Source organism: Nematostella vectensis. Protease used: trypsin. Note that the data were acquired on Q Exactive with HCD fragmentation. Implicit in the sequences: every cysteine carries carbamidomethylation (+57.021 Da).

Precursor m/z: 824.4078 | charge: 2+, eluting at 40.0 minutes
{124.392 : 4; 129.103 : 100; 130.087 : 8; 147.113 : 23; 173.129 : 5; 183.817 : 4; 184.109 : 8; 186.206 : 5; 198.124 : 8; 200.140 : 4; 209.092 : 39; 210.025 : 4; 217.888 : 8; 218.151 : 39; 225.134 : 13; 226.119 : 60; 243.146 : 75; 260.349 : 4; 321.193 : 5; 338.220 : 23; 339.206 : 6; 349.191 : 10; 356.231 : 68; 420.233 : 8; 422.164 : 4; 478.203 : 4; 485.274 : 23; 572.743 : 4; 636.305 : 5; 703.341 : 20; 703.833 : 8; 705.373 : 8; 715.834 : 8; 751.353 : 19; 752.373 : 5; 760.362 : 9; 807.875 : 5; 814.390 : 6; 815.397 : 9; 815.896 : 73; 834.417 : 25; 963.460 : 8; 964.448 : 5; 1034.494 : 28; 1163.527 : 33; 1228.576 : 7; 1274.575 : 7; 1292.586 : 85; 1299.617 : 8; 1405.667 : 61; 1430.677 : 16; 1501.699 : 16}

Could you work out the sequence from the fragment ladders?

The precursor's neutral mass is 1646.801 Da, given m/z 824.4078 and charge 2+.

y series read C-terminus first; origin at water plus a proton (19.018):
y1 147.113: +128.095 = K
y2 218.151: +71.038 = A
y3 349.191: +131.040 = M
y4 420.233: +71.042 = A
y6 705.373: +285.140 = a gap that fits E + R, or V + W (order open)
y7 834.417: +129.044 = E
y8 963.460: +129.043 = E
y9 1034.494: +71.034 = A
y10 1163.527: +129.033 = E
y11 1292.586: +129.059 = E
y12 1405.667: +113.081 = L/I
From the end of the y ladder to the whole peptide (MH+): 242.14 = a gap that fits E + L/I, or K + N (order open)

The b ions, taken from the N-terminus, build up from a proton (1.007):
b2 243.146: +242.139 = a gap that fits E + L/I, or K + N (order open)
b3 356.231: +113.085 = L/I
b4 485.274: +129.043 = E
b(n) 814.390: +329.116 = an open gap
b(n) 1228.576: +414.186 = an open gap
b(n) 1299.617: +71.041 = A
b(n) 1430.677: +131.060 = M
b(n) 1501.699: +71.022 = A
Delta (MH+ - H2O - last b): 128.10 = K

From these steps alone: [gap 242.139]LEEAEE[gap 285.140]AMAK. L = Leu or Ile.

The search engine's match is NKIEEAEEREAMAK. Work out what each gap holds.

242.139 Da is NK, whose residues add up to 242.138.
285.140 Da is RE, whose residues add up to 285.144.
Peptide mass: 1646.793 Da (calculated).

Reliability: 99%
Peak annotations: 129.103 y1-H2O, 1292.586 y11, 243.146 b2, 815.896 p-NH3++, 356.231 b3, 1405.667 y12, 226.119 b2-NH3, 218.151 y2, 1163.527 y10, 1034.494 y9, 834.417 y7, 147.113 y1, 338.220 b3-H2O, 485.274 b4, 703.341 y12++, 751.353 b13++, 1430.677 b12, 1501.699 b13, 225.134 b2-H2O, 349.191 y3, 815.397 p-H2O++, 130.087 y1-NH3, 705.373 y6, 963.460 y8, 420.233 y4, 1299.617 b11, 715.834 b12++, 1274.575 y11-H2O, 1228.576 b10, 814.390 b7, 339.206 b3-NH3, 200.140 y2-H2O